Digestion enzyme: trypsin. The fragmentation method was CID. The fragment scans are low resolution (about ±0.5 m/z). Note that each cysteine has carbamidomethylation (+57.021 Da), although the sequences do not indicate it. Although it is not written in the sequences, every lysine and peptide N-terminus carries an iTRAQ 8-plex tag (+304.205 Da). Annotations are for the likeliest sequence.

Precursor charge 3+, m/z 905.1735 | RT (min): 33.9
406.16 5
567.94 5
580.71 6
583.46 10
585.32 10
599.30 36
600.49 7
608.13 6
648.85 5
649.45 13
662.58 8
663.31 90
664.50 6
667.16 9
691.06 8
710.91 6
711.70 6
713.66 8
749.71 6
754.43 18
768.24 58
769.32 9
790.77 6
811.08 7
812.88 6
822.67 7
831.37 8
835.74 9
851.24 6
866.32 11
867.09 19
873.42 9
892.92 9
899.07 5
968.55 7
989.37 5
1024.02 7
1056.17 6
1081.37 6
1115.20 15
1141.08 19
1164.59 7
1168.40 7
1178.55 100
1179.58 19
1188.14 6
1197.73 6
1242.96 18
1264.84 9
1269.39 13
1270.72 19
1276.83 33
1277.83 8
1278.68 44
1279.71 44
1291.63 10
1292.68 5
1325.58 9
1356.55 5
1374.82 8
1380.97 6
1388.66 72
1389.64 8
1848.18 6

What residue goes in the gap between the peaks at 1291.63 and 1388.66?
The gap equals 97.03 and corresponds to proline (P), which has a residue mass of 97.05.

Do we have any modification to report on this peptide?
No, there is none to report.

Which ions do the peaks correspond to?
a1 = 406.16 | y10-H2O²⁺ = 580.71 | b5²⁺ = 599.30 | b6²⁺ = 663.31 | y5 = 667.16 | b8²⁺ = 768.24 | b2 = 866.32 | y15-H2O²⁺ or y7 = 867.09 | b10²⁺ = 873.42 | precursor-H2O³⁺ = 899.07 | y8 = 968.55 | b13²⁺ = 1024.02 | y9 = 1081.37 | b15-H2O²⁺ = 1115.20 | y17²⁺ = 1141.08 | y10 = 1178.55 | y10 13C = 1179.58 | b5 = 1197.73 | y11 = 1291.63 | y11 13C = 1292.68 | b6 = 1325.58 | y12 = 1388.66 | y12 13C = 1389.64

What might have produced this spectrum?
1. EKPSFQPLPLTAESLEYR | 0.99

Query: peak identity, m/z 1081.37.
The peak at m/z 1081.37 is y9: the last 9 residues (LTAESLEYR), charge 1+.

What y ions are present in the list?
y5, y8, y9, y10, y11, y12 and y17.